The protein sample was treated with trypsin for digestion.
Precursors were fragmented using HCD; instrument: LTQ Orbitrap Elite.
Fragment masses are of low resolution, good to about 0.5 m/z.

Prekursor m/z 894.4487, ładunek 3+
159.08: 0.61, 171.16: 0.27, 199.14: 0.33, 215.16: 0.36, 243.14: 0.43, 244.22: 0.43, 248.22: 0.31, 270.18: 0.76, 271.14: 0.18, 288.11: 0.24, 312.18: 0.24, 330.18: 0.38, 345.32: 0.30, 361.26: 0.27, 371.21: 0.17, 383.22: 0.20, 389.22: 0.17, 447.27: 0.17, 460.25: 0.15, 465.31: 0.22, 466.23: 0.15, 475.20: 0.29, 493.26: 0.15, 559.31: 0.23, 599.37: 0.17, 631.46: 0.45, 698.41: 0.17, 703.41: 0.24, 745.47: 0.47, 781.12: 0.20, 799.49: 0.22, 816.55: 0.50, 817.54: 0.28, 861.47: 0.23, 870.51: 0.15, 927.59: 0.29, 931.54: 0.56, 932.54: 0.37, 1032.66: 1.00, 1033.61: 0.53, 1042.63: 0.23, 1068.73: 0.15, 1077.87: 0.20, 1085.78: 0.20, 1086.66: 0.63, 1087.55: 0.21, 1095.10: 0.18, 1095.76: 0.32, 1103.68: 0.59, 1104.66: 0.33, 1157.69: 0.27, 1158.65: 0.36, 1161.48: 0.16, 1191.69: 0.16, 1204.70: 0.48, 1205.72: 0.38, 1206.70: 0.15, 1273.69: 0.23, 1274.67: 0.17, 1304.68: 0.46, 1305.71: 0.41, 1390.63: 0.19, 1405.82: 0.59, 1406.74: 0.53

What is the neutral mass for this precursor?
Take the m/z, subtract 1.00728, multiply what remains by 3, and you get 2680.324 Da.

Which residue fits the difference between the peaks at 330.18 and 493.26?
They sit 163.08 apart, and that matches tyrosine (Y) (residue mass 163.06).

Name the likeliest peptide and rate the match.
  LESYPLGTTEVTWTATDANGNVITK - 99%

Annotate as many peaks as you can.
248.22 is y2; 361.26 is y3; 460.25 is y4; 631.46 is y6; 745.47 is y7; 816.55 is y8; 931.54 is y9; 1032.66 is y10; 1103.68 is y11; 1204.70 is y12; 1390.63 is y13; 1095.10 is y21(2+); 243.14 is b2; 330.18 is b3; 493.26 is b4; 703.41 is b6; 861.47 is b8; 1161.48 is b22(2+); 799.49 is y8-NH3; 312.18 is b3-H2O; 475.20 is b4-H2O; 1273.69 is b12-H2O; 781.12 is b14-H2O(2+); 215.16 is a2; 465.31 is a4; 159.08 is imm W; 817.54 is y8 iso1; 932.54 is y9 iso1; 1033.61 is y10 iso1; 1104.66 is y11 iso1; 1205.72 is y12 iso1; 1274.67 is b12-H2O iso1